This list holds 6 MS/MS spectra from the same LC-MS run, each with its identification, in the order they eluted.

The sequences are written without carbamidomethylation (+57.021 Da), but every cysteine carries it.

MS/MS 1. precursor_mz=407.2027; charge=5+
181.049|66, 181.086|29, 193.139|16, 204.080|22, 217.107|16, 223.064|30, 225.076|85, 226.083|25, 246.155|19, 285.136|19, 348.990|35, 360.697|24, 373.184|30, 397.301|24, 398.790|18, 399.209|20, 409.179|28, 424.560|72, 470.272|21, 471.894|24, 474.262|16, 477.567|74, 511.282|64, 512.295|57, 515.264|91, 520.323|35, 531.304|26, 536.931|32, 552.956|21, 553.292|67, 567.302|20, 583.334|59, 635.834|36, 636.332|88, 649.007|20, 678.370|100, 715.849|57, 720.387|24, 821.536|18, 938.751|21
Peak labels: 399.209 (y3 +HSR), 512.295 (y4 +L), 583.334 (y5 +A), 720.387 (y6 +H), 360.697 (y6^2+), 567.302 (y9^2+ +IYH), 635.834 (y10^2+ +H), 715.849 (y11^2+ +C), 477.567 (y11^3+), 515.264 (y12^3+ +L), 552.956 (y13^3+ +I)
Hits:
  [+43.0058]-TCAILCHIYHHALHSR	99%

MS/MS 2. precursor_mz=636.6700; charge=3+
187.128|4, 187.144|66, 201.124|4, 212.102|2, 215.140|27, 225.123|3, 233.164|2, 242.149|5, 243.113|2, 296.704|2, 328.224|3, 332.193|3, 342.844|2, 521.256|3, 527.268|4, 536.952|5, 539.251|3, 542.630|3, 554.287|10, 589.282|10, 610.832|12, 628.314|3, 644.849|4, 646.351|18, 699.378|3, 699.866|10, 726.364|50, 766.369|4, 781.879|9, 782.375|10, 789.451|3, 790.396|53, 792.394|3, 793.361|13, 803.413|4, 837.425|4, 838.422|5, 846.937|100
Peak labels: 837.425 (y7), 554.287 (y9^2+ +NR), 610.832 (y10^2+ +L), 646.351 (y11^2+ +A), 726.364 (y12^2+ +C), 790.396 (y13^2+ +Q), 527.268 (y13^3+), 846.937 (y14^2+ +L), 215.140 (b2 +TI), 328.224 (b3 +L), 781.879 (y13-NH3^2+), 838.422 (y14-NH3^2+), 187.144 (a2), 242.149 (internal LQ), 782.375 (y13-NH3^2+ M+1)
Hits:
  TILQCALNRPAFFAER at M+1	90%

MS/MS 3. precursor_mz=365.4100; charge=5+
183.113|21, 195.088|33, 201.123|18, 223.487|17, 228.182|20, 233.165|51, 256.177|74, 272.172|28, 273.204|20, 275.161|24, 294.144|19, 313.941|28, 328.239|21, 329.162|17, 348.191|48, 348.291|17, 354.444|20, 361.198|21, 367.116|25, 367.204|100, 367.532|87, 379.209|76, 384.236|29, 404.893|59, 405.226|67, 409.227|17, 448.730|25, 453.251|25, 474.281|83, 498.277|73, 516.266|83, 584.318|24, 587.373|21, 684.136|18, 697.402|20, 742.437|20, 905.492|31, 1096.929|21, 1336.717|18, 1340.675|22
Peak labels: 379.209 (y3 +GFR), 516.266 (y4 +H), 742.437 (y6 +LI), 905.492 (y7 +Y), 453.251 (y7^2+), 348.191 (y8^3+ +H), 404.893 (y10^3+ +LG), 256.177 (b2 +RV), 384.236 (b3 +Q), 498.277 (b4 +N), 361.198 (b9^3+), 228.182 (a2), 195.088 (internal GH), 405.226 (y10^3+ M+1)
Hits:
  RVQNLLGHYLIHGFR	99%

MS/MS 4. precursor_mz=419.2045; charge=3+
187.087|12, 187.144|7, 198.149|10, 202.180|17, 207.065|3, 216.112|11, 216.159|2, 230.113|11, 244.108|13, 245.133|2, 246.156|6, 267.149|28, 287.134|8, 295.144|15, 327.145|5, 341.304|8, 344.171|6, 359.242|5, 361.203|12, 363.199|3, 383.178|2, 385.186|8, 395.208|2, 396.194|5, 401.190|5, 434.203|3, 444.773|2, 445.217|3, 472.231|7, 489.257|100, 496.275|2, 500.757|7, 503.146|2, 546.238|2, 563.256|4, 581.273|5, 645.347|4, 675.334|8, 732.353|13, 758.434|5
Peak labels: 361.203 (y2 +WR), 489.257 (y4 +AG), 245.133 (y4^2+), 675.334 (y5 +W), 732.353 (y6 +G), 295.144 (b2 +FF), 396.194 (b3 +T), 581.273 (b5 +QG), 344.171 (y2-NH3), 401.190 (y3-NH3), 472.231 (y4-NH3), 563.256 (b5-H2O), 267.149 (a2), 216.112 (internal GW-CO), 230.113 (internal TQ), 244.108 (internal GW), 287.134 (internal TQG), 434.203 (internal FTQG)
Hits:
  FFTQGWAGWR	99%

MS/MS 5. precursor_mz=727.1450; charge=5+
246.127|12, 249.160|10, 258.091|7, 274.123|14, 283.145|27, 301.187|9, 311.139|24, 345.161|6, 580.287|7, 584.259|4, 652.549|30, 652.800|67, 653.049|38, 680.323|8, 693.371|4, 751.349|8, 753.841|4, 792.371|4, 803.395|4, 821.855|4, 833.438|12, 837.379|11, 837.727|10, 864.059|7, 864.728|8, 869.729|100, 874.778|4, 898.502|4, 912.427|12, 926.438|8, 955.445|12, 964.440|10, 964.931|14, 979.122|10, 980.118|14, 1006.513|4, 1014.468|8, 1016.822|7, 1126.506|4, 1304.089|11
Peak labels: 580.287 (y4), 693.371 (y5 +L), 1006.513 (y8 +ANQ), 821.855 (y13^2+), 964.440 (y15^2+ +WV), 837.379 (y20^3+), 1304.089 (y21^2+ +P), 869.729 (y21^3+), 926.438 (y23^3+ +GI), 955.445 (y24^3+ +S), 979.122 (y25^3+ +A), 1016.822 (y26^3+ +L), 311.139 (b2 +YF), 584.259 (b4 +LC), 912.427 (b8), 803.395 (b14^2+), 283.145 (a2), 246.127 (internal LC-CO), 258.091 (internal PC), 274.123 (internal LC), 345.161 (internal CLA), 680.323 (internal PCVSHV)
Hits:
  YFLCLASGIPCVSHVWVHDSCHANQLQNYR	90%

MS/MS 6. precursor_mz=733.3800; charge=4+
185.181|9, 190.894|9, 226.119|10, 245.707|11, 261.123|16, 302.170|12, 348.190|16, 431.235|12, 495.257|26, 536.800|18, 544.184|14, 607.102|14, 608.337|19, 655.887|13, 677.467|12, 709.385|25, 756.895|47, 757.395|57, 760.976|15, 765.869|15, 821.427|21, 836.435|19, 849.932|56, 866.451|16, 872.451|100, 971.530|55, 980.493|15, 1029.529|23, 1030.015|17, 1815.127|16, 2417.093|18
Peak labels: 348.190 (y3 +SNK), 495.257 (y4 +F), 608.337 (y5 +L), 709.385 (y6 +T), 872.451 (y7 +Y), 971.530 (y8 +V), 756.895 (b14^2+), 849.932 (b15^2+ +W), 1029.529 (b18^2+ +PYV), 757.395 (y12-NH3^2+), 821.427 (y13-NH3^2+), 261.123 (internal PY)
Hits:
  GVLHQFSGTETNKIWPYVYTLFSNK at M+1	90%

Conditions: Origin (species): Homo sapiens. Cell lysates digested; phosphotyrosine peptides enriched by immunoprecipitation with anti-pTyr antibodies; single-shot label-free LC-MS/MS on a Q Exactive. The sample: extract: phosphotyrosine immunoprecipitation. Cleavage enzyme: trypsin. The experiment used HCD for fragmentation.